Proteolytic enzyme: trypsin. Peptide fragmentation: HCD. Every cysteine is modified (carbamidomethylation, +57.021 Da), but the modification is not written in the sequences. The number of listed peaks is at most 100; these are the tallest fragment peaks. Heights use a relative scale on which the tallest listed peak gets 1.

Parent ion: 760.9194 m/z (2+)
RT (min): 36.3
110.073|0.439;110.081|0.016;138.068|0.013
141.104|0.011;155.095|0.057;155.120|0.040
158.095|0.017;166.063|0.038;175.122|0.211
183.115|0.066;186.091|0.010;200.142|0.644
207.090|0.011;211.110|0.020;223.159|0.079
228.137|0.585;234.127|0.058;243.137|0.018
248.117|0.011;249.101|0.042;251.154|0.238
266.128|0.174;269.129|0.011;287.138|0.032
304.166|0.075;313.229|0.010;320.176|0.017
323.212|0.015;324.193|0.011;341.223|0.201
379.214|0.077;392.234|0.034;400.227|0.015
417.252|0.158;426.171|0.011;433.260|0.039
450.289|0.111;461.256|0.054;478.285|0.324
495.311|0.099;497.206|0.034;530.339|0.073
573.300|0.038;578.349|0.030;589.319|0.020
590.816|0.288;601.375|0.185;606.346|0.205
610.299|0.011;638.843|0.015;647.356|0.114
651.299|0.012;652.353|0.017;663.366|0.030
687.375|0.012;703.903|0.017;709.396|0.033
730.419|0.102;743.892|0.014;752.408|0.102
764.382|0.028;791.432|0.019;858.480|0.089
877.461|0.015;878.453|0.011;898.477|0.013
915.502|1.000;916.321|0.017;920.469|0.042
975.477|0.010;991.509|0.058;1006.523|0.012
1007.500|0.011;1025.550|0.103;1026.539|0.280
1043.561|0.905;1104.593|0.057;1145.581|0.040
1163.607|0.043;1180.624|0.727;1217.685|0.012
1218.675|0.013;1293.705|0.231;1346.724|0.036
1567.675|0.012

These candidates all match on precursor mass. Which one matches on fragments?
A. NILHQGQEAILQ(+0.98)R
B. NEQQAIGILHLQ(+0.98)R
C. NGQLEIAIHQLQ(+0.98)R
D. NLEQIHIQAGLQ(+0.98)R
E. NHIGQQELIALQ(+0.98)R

Candidate A.

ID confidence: near certain
Assignments:
915.502  y8
1043.561  y9
1180.624  y10
200.142  a2
228.137  b2
110.073  immonium H
478.285  b4
590.816  y10²⁺
1026.539  y9-NH3
251.154  LH internal
1293.705  y11
175.122  y1
606.346  b5
341.223  b3
601.375  y5
266.128  HQ internal
417.252  y3
647.356  y11²⁺
450.289  a4
1025.550  y9-H2O
752.408  p-NH3²⁺
730.419  y6
858.480  y7
223.159  LH-CO internal
379.214  LHQ internal
304.166  y2
530.339  y4
991.509  b9
1104.593  b10
461.256  b4-NH3
1163.607  y10-NH3
920.469  b8
1346.724  b12
287.138  y2-NH3
578.349  a5
663.366  b6
589.319  b5-NH3
211.110  b2-NH3
791.432  b7
243.137  LQ(+0.98) internal
158.095  y1-NH3
703.903  y12²⁺
323.212  b3-H2O
400.227  y3-NH3
638.843  y11-NH3²⁺
898.477  y8-NH3
1217.685  b11
324.193  b3-NH3
313.229  a3
186.091  QG internal